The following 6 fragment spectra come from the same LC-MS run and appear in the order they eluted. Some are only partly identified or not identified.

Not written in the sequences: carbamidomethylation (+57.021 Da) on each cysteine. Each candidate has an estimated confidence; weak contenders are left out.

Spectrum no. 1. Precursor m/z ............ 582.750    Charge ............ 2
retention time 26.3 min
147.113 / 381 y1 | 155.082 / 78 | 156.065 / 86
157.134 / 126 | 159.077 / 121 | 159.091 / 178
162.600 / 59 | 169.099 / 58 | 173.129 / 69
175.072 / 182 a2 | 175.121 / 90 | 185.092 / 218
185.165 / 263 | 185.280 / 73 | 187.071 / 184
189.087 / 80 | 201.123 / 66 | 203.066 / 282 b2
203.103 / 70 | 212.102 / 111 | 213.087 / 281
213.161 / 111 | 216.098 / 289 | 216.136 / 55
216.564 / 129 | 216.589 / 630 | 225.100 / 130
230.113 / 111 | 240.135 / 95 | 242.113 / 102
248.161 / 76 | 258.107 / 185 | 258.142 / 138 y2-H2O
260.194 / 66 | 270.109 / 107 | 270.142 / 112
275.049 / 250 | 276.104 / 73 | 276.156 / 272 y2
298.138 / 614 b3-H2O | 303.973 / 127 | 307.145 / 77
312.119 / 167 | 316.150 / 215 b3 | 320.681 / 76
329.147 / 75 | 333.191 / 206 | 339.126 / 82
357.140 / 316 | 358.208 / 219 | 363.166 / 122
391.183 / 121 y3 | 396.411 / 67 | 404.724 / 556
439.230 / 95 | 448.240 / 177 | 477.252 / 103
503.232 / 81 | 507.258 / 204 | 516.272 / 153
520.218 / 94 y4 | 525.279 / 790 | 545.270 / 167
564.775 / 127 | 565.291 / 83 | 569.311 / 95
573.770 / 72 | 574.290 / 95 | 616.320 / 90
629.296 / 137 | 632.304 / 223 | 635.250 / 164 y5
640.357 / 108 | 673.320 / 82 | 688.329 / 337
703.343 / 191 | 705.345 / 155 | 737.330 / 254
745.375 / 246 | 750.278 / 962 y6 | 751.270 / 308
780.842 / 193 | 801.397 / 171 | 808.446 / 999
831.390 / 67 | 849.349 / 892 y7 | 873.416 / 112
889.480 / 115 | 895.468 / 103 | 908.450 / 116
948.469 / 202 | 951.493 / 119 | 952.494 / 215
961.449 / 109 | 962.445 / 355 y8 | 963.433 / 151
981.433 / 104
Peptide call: DSLVDDEDEK
Assignment confidence: almost certain, 99%
Elemental formula: C46H73N11O24; Intensity explained: 25%; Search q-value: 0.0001; Measured neutral mass: 1163.485 Da

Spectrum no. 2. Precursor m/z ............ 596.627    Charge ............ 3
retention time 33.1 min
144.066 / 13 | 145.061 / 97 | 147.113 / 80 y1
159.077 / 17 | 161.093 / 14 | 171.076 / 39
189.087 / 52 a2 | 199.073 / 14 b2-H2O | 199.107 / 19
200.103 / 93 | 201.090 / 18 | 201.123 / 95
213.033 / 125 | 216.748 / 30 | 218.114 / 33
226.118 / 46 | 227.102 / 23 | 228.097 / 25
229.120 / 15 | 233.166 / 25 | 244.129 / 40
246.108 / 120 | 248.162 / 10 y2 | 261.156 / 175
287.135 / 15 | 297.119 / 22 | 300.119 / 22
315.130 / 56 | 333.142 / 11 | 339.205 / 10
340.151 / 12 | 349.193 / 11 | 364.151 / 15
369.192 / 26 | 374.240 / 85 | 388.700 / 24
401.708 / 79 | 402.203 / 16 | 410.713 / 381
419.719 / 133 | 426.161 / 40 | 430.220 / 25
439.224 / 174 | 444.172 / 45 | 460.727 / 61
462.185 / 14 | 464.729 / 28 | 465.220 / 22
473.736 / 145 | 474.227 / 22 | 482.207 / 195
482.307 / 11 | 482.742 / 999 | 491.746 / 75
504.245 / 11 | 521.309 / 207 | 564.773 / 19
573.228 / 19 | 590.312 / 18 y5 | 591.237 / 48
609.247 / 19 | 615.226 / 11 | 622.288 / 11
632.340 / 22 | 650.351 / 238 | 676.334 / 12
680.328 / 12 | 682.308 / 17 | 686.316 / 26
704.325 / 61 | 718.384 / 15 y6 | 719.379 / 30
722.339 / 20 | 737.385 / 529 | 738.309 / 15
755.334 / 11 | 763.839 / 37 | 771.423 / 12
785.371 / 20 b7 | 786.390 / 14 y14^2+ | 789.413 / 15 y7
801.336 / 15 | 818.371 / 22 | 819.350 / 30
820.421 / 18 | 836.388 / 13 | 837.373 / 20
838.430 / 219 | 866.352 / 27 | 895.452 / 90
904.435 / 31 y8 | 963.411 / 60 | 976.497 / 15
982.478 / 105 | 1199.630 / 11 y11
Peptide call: DTDEKPVVDAQNEVTK
Assignment confidence: highly likely, 90%
Elemental formula: C74H122N20O31; Intensity explained: 5%; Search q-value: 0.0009; Measured neutral mass: 1786.859 Da

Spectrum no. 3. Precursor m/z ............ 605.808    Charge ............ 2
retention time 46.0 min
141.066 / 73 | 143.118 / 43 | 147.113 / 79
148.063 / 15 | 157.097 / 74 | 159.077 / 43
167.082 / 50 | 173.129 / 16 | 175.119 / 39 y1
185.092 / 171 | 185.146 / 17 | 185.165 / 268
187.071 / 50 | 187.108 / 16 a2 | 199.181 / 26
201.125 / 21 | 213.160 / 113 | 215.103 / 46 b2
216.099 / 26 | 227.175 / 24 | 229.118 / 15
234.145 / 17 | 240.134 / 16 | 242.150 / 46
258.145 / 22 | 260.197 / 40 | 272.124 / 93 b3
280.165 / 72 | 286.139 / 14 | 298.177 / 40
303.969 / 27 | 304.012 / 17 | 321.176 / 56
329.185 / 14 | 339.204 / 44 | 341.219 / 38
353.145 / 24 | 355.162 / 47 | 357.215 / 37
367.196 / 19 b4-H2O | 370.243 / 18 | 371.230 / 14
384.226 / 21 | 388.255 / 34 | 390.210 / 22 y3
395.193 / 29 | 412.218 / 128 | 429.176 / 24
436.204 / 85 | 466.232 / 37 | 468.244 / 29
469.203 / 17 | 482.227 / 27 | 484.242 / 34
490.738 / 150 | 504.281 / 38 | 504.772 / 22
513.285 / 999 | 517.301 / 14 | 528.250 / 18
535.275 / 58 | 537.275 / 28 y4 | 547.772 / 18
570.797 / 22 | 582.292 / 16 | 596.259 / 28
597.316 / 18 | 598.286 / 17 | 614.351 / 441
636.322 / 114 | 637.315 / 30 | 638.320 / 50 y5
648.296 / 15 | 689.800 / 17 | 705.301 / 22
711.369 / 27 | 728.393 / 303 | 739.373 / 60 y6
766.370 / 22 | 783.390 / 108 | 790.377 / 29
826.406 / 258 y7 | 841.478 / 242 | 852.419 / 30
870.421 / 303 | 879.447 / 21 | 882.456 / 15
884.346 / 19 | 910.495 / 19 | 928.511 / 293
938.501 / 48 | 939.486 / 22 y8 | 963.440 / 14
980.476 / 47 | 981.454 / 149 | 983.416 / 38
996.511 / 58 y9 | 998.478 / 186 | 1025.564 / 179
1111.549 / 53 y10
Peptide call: VDGISTTFSQR
Assignment confidence: highly likely, 90%
Elemental formula: C51H83N15O19; Intensity explained: 11%; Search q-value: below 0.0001; Measured neutral mass: 1209.601 Da
Likely interfering peptide: ADPSLNPEQLK, 2+, precursor 606.32. Ions: y1 147.113, b2 187.071, y2 260.197, y3 388.255, b5 484.242, y4 517.301, b6 598.286, y5 614.351, y6 728.393, y7 841.478, y8 928.511, y9 1025.564

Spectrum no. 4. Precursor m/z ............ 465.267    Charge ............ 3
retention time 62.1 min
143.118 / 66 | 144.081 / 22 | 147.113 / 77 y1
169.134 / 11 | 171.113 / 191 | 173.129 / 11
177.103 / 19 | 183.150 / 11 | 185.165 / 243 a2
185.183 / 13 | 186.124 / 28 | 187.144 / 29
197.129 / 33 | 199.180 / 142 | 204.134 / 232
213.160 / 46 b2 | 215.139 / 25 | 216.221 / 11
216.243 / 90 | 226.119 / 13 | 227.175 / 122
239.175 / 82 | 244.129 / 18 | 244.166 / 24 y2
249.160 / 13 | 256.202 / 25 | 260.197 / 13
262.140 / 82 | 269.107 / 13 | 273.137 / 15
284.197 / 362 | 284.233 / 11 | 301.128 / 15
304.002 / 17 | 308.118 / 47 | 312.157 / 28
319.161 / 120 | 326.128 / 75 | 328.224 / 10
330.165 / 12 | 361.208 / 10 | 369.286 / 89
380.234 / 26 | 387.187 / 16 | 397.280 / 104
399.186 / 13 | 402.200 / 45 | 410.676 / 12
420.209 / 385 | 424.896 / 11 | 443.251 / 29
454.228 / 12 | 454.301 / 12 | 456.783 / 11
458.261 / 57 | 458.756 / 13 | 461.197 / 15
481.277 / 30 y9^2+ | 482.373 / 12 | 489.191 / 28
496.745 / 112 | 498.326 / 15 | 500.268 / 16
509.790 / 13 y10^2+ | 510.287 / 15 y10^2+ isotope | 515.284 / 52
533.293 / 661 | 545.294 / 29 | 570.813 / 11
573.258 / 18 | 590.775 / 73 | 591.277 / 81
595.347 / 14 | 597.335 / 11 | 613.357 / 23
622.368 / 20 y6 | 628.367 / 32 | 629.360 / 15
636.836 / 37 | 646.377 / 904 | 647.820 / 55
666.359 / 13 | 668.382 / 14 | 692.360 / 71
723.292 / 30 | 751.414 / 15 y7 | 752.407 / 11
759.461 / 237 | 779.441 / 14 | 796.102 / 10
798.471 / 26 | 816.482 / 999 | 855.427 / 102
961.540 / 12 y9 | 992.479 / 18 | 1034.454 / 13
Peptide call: VLYGPLEGHLAPK
Assignment confidence: more likely than not, 70%
Measured neutral mass: 1392.779 Da

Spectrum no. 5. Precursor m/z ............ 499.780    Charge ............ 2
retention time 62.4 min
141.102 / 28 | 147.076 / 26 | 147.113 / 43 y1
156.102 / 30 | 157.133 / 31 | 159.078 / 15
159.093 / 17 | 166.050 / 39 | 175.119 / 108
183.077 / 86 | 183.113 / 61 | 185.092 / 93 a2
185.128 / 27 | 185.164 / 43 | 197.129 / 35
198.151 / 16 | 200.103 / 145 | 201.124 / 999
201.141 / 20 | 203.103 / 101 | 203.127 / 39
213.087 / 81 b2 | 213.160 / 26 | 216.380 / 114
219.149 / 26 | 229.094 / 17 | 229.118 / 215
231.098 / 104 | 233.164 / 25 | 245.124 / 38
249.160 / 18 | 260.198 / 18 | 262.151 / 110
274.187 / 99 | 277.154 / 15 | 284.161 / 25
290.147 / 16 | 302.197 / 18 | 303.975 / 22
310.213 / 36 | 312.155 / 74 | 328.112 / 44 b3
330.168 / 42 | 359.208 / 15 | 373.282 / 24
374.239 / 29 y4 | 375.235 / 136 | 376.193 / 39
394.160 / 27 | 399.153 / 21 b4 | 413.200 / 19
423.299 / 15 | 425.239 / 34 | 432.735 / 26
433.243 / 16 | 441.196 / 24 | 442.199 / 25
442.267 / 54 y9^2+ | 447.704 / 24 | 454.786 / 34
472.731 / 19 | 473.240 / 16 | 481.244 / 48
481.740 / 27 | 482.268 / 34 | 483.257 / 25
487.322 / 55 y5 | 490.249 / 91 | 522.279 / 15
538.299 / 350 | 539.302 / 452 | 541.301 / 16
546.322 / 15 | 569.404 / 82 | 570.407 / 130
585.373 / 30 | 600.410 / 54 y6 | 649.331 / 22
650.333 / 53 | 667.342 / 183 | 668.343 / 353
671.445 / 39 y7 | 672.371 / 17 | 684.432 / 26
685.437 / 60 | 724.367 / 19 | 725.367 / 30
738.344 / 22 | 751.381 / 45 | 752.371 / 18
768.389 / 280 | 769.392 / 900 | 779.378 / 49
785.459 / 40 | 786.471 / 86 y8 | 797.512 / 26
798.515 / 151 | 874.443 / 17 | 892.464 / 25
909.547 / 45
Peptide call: DPDALLAGVK
Assignment confidence: highly likely, 90%
Elemental formula: C44H75N11O15; Intensity explained: 8%; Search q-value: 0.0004; Measured neutral mass: 997.545 Da
Likely interfering peptide: DLTEYLSR, 2+, precursor 498.75. Ions: y1 175.119, b2 229.118, y2 262.151, b3 330.168, y3 375.235, y4 538.299, y5 667.342, y6 768.389

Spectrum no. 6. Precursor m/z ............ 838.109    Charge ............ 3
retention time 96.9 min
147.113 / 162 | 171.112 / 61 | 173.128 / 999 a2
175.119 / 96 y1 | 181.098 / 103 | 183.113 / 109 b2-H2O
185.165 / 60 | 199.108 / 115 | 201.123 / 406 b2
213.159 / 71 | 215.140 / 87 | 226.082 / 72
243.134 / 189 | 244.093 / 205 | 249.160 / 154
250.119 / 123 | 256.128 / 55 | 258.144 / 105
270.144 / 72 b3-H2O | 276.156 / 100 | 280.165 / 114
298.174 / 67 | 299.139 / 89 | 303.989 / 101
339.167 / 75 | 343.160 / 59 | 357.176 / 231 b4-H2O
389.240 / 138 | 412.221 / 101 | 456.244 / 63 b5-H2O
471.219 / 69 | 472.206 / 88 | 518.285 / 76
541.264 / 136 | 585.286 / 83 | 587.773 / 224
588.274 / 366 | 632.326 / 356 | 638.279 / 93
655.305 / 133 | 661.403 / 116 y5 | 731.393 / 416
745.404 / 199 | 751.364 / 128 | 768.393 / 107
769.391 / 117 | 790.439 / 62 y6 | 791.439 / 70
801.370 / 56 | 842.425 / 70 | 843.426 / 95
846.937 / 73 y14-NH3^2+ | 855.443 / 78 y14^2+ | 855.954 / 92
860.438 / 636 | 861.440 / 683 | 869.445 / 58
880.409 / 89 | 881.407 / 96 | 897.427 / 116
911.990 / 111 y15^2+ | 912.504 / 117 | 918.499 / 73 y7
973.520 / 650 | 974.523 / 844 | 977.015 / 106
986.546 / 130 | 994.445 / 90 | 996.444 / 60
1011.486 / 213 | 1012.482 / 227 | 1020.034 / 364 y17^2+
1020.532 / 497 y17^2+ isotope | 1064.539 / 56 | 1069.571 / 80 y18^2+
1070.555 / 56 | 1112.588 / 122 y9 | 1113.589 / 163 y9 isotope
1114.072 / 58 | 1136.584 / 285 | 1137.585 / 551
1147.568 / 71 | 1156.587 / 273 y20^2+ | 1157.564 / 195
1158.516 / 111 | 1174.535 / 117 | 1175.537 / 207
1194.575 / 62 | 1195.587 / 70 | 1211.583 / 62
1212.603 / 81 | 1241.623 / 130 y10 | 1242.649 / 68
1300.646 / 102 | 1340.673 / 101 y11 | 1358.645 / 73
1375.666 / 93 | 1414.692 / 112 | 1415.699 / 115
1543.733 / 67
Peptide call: VTSSVSELQQLVEGHQEPYLLR
Assignment confidence: almost certain, 99%
Elemental formula: C110H178N30O37; Intensity explained: 26%; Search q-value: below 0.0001; Measured neutral mass: 2511.305 Da
Likely interfering peptide: SIPTVNENLENYYLEVNELEK, 3+, precursor 837.42. Ions: y1 147.113, y2 276.156, b3 298.174, y3 389.240, y5 632.326, y6 731.393, y7 860.438, y8 973.520, y9 1136.584, b11 1211.583

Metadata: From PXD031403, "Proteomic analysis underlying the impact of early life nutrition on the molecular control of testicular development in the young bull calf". The sample analysed here came from Bos taurus. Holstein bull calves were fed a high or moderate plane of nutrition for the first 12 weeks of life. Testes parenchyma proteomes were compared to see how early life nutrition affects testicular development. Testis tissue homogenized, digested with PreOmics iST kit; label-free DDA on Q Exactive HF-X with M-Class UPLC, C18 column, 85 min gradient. Sample details: material: testes parenchyma. Protease: trypsin. Fragmentation mode: HCD.